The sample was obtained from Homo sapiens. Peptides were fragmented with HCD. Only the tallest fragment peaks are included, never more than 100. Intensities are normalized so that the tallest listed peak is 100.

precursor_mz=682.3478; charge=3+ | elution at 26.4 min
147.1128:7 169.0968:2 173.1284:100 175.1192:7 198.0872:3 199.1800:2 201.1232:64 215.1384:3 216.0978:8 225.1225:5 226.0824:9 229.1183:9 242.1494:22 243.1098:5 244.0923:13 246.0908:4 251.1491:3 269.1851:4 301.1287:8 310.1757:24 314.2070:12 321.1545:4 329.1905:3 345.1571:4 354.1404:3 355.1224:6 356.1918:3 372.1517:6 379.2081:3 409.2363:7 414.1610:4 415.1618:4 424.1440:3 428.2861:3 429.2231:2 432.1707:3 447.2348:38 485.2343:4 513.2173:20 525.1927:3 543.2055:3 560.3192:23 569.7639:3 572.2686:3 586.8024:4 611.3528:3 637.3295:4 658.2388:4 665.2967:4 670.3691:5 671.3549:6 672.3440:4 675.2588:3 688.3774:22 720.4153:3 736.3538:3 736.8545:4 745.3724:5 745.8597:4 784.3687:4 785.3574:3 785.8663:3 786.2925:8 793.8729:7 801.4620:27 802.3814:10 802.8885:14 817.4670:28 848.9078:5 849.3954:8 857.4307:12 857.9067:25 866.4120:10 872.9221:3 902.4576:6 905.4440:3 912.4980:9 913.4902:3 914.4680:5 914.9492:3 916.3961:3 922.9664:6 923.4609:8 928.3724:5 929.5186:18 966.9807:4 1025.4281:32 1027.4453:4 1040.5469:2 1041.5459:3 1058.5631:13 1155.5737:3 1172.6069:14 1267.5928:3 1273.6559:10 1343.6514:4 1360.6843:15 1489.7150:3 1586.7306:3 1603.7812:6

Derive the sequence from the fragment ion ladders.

A neutral mass of 2044.022 Da follows from the precursor at m/z 682.3478 with charge 3+.

y ions, from the C-terminus, starting at water plus a proton (19.018):
y1 147.1128: +128.0950 = K
y2 310.1757: +163.0629 = Y
y3 447.2348: +137.0591 = H
y4 560.3192: +113.0844 = L/I
y5 688.3774: +128.0582 = Q
y6 801.4620: +113.0846 = L/I
y7 929.5186: +128.0566 = Q
y8 1058.5631: +129.0445 = E
y9 1172.6069: +114.0438 = N
y10 1273.6559: +101.0490 = T
y11 1360.6843: +87.0284 = S
y12 1489.7150: +129.0307 = E
From the final y ion to the full peptide (MH+): 555.31 = a gap of unknown composition

b series, N-terminal residue first, counted from a proton (1.007):
b2 201.1232: +200.1159 = a mass that would fit L/I + S, or T + V
b3 314.2070: +113.0838 = L/I

The complement of y 1489.7150 lies 242.11 from b 314.2070: a mass that would fit E + L/I, or N + Q

These steps get as far as [200.1159 Da]L[242.11 Da]ESTNEQLQLHYK, leaving the gaps open. Read L as L or I.

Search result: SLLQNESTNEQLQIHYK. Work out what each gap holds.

200.1159: SL, 200.116 by calculation
242.11: QN, 242.102 by calculation
Its calculated mass is 2044.023 Da, and the precursor gives 2044.022.

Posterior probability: 99%
Fragment ions: 147.1128 = y1, 173.1284 = a2, 198.0872 = int TN-H2O, 201.1232 = b2, 216.0978 = int TN, 226.0824 = int NE-H2O, 242.1494 = int LQ, 243.1098 = int QN, 244.0923 = int NE, 251.1491 = int IH, 301.1287 = int HY, 310.1757 = y2, 314.2070 = b3, 354.1404 = int QNE-H2O, 356.1918 = int LQN, 372.1517 = int QNE, 379.2081 = int QIH, 429.2231 = y3-H2O, 432.1707 = int NEST, 447.2348 = y3, 485.2343 = int LQNE, 560.3192 = y4, 586.8024 = y9++, 637.3295 = y10++, 671.3549 = y5-NH3, 688.3774 = y5, 736.8545 = y12-NH3++, 745.3724 = y12++, 793.8729 = y13-NH3++, 801.4620 = y6, 802.3814 = y13++, 802.8885 = y13++ isotope, 857.9067 = y14-NH3++, 866.4120 = y14++, 912.4980 = y7-NH3, 922.9664 = y15++, 923.4609 = y15++ isotope, 929.5186 = y7, 1040.5469 = y8-H2O, 1041.5459 = y8-H2O isotope, 1058.5631 = y8, 1155.5737 = y9-NH3, 1172.6069 = y9, 1273.6559 = y10, 1343.6514 = y11-NH3, 1360.6843 = y11, 1489.7150 = y12, 1586.7306 = y13-NH3, 1603.7812 = y13